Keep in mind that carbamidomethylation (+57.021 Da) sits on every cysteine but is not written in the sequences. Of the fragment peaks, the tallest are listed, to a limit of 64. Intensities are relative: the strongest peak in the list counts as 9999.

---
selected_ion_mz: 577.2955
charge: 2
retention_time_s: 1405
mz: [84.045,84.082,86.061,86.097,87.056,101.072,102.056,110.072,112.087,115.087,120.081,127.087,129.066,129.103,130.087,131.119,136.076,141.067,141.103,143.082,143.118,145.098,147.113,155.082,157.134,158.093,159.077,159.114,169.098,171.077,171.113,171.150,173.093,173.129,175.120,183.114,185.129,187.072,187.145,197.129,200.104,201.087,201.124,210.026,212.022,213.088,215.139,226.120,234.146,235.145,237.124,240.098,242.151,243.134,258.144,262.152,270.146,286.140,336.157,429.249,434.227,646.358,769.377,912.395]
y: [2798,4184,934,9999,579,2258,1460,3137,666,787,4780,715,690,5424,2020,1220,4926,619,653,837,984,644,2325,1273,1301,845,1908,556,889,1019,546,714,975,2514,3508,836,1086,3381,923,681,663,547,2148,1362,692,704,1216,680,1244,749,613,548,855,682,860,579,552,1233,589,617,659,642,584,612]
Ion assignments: imm. E-18 84.045 | imm. K-17 84.082 | imm. E 102.056 | y1-18 129.103 | y1-17 130.087 | imm. Y 136.076 | y1 147.113 | a2 159.077 | b2 187.072 | y2 234.146 | a3 258.144 | b3 286.140 | int(TYA) 336.157 | y4 434.227 | y7 769.377
Plausible peptides:
1) DAVVTYAAESK (confidence 0.99)
PTMs: none | Error: +8.8 ppm | Matched intensity: 35% | Cleavages seen: 6 of 10 | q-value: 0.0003 | Protein: Solute carrier family 12 member 2 (SLC12A2, H0VR92) | Residues: 192-202 | Order taken from the database: D1-A2, T5-A7, A8-E9

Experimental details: Species in the dataset: Rattus norvegicus and Cavia porcellus. The sample: run type: fraction series; material: cochlea (whole tissue); health: healthy; extract: SDS-PAGE in-gel trypsin digest; fraction: gel slice 2. Proteins were digested with trypsin. Mass spectrometer Q Exactive, fragmentation HCD.